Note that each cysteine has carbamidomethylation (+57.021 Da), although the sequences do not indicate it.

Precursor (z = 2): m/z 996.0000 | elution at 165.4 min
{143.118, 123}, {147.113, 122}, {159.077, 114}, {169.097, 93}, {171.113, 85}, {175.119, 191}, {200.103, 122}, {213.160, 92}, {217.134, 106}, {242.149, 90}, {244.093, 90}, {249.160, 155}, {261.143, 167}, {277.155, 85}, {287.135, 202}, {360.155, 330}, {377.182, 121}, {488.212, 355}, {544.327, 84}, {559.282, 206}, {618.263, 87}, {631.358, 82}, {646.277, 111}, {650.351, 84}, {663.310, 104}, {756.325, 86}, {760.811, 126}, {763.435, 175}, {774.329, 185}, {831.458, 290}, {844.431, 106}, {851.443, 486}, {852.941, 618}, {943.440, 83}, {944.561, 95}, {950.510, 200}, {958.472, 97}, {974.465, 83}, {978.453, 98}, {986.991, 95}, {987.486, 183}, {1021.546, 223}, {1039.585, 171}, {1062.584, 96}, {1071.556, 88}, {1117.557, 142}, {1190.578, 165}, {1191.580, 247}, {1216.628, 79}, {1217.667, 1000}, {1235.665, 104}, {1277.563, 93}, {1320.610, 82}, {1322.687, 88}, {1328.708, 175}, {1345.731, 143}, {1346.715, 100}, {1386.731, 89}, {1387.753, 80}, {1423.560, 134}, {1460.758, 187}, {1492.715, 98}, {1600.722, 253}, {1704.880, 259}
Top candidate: TGQPFDQPVAVGYSHFLK, confident, 99%
PTMs: none
Theoretical neutral mass: 1989.9949 Da
Backbone bonds with an ion: 11 of 17
Measured neutral mass: 1989.985 Da
Order taken from the database: T1-G2, P4-F5, P8-V9, G12-Y13, H15-L17
Peak identities: y11 (1217.667), y15(2+) (852.941), y7 (851.443), int. QPFD (488.212), int. PFD (360.155), y15 (1704.880), y9 (1021.546), b3 (287.135), y8 (950.510), y13 (1460.758), precursor-NH3(2+) (987.486), y12-NH3 (1328.708), y12 (1345.731), int. VA-CO (143.118), y1 (147.113), b2 (159.077), b6 (646.277), y15-NH3(2+) (844.431), precursor-H2O(2+) (986.991), int. DQ (244.093), b7-H2O (756.325), int. VA (171.113), y4 (544.327), y5 (631.358)

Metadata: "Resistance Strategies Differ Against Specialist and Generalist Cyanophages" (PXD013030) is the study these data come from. Sample conditions: organism: Synechococcus; treatment: cyanophage infection. Cleaved with trypsin. Fragmentation by HCD; spectra measured on Q Exactive.